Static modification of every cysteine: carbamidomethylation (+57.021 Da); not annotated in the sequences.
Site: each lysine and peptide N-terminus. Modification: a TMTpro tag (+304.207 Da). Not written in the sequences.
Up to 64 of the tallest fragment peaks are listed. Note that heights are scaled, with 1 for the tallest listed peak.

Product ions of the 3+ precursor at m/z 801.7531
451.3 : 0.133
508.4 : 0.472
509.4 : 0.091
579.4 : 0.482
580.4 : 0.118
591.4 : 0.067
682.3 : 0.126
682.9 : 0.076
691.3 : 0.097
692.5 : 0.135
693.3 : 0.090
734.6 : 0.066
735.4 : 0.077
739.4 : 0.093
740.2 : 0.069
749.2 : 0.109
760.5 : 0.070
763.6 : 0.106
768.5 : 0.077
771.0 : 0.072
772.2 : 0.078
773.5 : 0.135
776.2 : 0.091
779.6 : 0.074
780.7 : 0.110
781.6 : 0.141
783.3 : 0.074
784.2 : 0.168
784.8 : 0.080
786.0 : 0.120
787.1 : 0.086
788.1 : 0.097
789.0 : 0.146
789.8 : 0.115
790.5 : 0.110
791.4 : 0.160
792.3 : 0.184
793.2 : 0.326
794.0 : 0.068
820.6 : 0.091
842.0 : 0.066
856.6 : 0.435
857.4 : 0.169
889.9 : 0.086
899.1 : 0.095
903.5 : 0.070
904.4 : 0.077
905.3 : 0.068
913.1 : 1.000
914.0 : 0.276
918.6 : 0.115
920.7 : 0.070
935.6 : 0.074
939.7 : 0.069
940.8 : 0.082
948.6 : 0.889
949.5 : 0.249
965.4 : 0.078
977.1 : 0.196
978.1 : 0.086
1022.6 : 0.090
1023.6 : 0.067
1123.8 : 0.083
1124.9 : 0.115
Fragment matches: 451.3 [y1]; 508.4 [y2]; 509.4 [y2+i]; 579.4 [y3]; 580.4 [y3+i]; 591.4 [b7(2+)]; 691.3 [b9(2+)]; 692.5 [y4]; 734.6 [b3]; 792.3 [y12(2+) or b11(2+)]; 820.6 [y5]; 856.6 [b12(2+)]; 913.1 [b13(2+)]; 918.6 [y6-17]; 935.6 [y6]; 948.6 [b14(2+)]; 1022.6 [y7]; 1023.6 [y7+i]
Assignment: EHYSSLCSLSDQLAGK
Assignment confidence: 0.99
Modifications: only the fixed ones | Calculated monoisotopic mass: 2402.2397 Da | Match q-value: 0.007 | Protein match: Metalloreductase STEAP3 (STEAP3, Q658P3) | Location: 94-109 | Taxon: Homo sapiens | Observed mass: 2402.237 Da | Order not fixed by the main ion series: E1-Y3, S4-C7, S8-L9

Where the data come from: The sample originates from Homo sapiens. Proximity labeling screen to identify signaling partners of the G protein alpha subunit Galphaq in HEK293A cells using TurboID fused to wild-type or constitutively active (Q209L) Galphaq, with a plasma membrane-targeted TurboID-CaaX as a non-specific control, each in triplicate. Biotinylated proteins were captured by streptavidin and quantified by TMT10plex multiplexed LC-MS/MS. Conditions of this sample: strain: HEK293A; material: cells; extract: streptavidin pulldown of biotinylated proteins; multiplexed conditions: Galphaq(Q209L)-TurboID, Galphaq(wild type)-TurboID, TurboID-CaaX control. The digestion used trypsin. Which instrument and fragmentation? Orbitrap Fusion and CID. Low-resolution MS/MS; allow 0.5 m/z on fragment masses.